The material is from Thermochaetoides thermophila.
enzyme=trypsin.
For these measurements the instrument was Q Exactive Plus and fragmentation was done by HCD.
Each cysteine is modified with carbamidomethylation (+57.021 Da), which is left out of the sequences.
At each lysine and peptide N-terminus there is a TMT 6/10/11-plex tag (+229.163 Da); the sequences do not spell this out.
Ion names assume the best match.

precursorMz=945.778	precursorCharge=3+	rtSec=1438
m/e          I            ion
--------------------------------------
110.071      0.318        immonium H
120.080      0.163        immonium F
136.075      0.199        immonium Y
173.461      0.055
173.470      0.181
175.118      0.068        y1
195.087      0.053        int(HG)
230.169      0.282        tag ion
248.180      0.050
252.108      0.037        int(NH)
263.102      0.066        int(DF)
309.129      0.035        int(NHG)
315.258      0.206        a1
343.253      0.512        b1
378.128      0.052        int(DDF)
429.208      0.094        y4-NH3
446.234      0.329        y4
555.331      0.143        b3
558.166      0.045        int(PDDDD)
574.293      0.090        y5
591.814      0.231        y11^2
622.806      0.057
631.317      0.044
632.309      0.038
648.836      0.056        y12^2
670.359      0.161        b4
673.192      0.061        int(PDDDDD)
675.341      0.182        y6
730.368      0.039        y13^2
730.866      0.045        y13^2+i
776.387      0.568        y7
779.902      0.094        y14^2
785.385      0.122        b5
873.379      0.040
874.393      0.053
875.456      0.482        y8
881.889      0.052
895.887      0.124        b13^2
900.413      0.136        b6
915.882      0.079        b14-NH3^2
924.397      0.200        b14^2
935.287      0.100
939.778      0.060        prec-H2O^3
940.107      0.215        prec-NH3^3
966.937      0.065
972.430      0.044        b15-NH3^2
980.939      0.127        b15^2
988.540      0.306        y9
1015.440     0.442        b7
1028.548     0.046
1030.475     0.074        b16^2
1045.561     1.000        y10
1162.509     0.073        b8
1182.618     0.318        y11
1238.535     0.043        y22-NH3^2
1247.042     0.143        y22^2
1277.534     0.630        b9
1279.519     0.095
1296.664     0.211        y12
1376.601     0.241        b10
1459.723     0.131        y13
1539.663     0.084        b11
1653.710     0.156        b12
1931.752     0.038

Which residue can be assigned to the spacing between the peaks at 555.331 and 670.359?
The difference is 115.028, which corresponds to aspartate (D), residue mass 115.027.

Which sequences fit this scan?
LPDDDDDFDVYNHGLVTTQPSSR
Confidence: 0.99